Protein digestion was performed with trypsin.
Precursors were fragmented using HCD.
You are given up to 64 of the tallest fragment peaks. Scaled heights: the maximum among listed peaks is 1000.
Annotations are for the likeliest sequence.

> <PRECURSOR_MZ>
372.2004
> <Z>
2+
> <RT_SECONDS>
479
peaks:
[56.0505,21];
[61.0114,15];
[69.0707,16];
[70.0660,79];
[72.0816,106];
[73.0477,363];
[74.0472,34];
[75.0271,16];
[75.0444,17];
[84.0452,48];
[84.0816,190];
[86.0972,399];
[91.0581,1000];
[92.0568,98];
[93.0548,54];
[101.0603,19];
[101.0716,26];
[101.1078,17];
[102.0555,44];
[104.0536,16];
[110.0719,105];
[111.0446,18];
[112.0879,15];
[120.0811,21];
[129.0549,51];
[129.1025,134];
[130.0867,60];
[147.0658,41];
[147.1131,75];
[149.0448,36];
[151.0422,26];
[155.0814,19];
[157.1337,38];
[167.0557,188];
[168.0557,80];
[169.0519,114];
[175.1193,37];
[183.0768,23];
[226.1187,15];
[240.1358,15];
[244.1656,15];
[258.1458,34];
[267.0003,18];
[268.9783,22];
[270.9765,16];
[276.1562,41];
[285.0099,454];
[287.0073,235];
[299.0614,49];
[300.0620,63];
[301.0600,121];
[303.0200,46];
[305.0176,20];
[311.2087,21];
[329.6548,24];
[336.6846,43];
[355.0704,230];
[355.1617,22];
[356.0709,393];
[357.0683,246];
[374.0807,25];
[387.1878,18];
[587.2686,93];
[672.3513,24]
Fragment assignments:
y1 +K: 147.1131
y2 +E: 276.1562
y6: 672.3513
y6^2+: 336.6846
b3 +APG: 226.1187
y1-18: 129.1025
y1-17: 130.0867
y2-18: 258.1458
y3-18: 387.1878
Imm-P: 70.0660
Imm-E-18: 84.0452
Imm-K-17: 84.0816
Imm-L/I: 86.0972
Imm-K: 101.1078
Imm-E: 102.0555
First choice: APGIEEK
Probability correct: 90%
Mods: none
Molecular formula: C32H54N8O12
Cleavages seen: 4 of 6
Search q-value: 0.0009
Precursor neutral mass: 742.386 Da